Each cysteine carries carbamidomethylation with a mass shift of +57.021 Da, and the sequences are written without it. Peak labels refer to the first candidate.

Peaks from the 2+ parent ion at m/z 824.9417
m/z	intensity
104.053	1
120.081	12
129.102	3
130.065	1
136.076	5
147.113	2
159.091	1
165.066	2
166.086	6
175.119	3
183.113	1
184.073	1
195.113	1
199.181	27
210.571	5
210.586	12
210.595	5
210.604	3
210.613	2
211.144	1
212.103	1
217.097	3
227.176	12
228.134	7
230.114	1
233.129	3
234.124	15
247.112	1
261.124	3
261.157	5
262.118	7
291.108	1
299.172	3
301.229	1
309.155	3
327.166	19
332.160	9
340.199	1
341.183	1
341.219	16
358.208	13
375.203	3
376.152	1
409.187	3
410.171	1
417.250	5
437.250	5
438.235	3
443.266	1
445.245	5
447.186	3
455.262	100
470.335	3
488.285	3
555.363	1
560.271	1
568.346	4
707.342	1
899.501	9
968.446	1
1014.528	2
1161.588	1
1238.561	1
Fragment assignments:
120.081 imm F
129.102 y1-H2O
136.076 imm Y
147.113 y1
195.113 PP internal
199.181 a2
211.144 IP internal
212.103 PN internal
227.176 b2
228.134 IN internal
233.129 PY-CO internal
234.124 NF-CO internal
261.124 PY internal
261.157 y2
262.118 NF internal
309.155 PPN internal
332.160 PYA internal
340.199 y3-H2O
341.183 y3-NH3
341.219 b3
358.208 y3
375.203 INF internal
376.152 DPY internal
409.187 NFF internal
410.171 FFD internal
437.250 y4-H2O
438.235 y4-NH3
445.245 PYAI internal
447.186 DPYA internal
455.262 y4
488.285 b4
568.346 y5
899.501 y8
1014.528 y9
1161.588 y10
ID: LINFFDPYAIPPNK 0.99
Modified residues: none
Calculated monoisotopic mass: 1647.8661 Da
Intensity explained: 77%
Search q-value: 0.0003
Residues the ladder does not order: P7-A9

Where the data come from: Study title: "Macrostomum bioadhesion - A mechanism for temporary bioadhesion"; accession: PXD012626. Species sampled: Macrostomum lignano. Sample conditions: strain: DV1; material: tail tissue; extract: deglycosylated. The enzyme used for digestion was trypsin. These are HCD spectra acquired on Q Exactive.